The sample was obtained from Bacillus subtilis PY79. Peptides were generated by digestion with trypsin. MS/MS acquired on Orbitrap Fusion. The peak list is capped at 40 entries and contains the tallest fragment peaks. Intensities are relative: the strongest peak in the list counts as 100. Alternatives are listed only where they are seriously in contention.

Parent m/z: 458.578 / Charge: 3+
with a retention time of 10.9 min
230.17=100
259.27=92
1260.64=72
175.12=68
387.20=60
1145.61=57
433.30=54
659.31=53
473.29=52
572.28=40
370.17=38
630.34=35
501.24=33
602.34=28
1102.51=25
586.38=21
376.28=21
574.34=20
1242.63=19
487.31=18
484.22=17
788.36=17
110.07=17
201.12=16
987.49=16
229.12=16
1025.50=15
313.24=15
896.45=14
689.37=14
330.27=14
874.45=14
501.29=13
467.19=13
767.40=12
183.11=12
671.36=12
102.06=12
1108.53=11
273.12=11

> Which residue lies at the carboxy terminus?
Arginine, symbol R.

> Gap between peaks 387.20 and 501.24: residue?
Measured gap 114.04 versus residue mass 114.04: a match to asparagine (N).

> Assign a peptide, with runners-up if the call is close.
IDK(+229.16)ESANPDR
Posterior probability: 0.99
Other candidates: -

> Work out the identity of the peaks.
102.06	imm. E
175.12	y1
201.12	a2
229.12	b2
230.17	tag ion
273.12	y2-17
370.17	y3-17
387.20	y3
473.29	internal DK(+229.16)
484.22	y4-17
487.31	internal K(+229.16)E
501.24	y4
572.28	y5
574.34	internal K(+229.16)ES
586.38	b3
602.34	internal DK(+229.16)E
659.31	y6
689.37	internal DK(+229.16)ES
788.36	y7
1145.61	y8
1242.63	y9-18
1260.64	y9

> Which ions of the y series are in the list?
y1, y3, y4, y5, y6, y7, y8 and y9.